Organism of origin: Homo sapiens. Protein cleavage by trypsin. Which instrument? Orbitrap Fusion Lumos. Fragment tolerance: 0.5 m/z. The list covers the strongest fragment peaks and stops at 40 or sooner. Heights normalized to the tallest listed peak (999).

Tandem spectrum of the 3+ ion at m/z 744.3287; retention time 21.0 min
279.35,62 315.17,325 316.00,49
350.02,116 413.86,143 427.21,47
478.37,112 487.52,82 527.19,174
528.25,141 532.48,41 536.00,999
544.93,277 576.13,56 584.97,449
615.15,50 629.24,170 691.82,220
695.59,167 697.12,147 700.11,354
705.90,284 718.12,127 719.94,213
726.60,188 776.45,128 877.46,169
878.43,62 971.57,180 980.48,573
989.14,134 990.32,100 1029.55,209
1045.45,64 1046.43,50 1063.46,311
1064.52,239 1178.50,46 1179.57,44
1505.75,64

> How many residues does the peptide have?
It has 15 residues.

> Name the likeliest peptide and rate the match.
(+229.16)-QRDS(+79.97)QEDWTTFTHDR 99%

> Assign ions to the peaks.
315.17 b3^2; 350.02 b4-H3PO4^2; 413.86 b5-H3PO4^2; 427.21 y3; 478.37 b6-H3PO4^2; 527.19 b6^2; 528.25 y4; 532.48 y8^2; 536.00 b7-H3PO4^2; 584.97 b7^2; 629.24 b3 or b8-H3PO4^2; 718.12 y11^2; 776.45 y6; 877.46 y7; 878.43 y7+i; 971.57 b13^2; 1045.45 y8-H2O; 1063.46 y8; 1064.52 y8+i; 1178.50 y9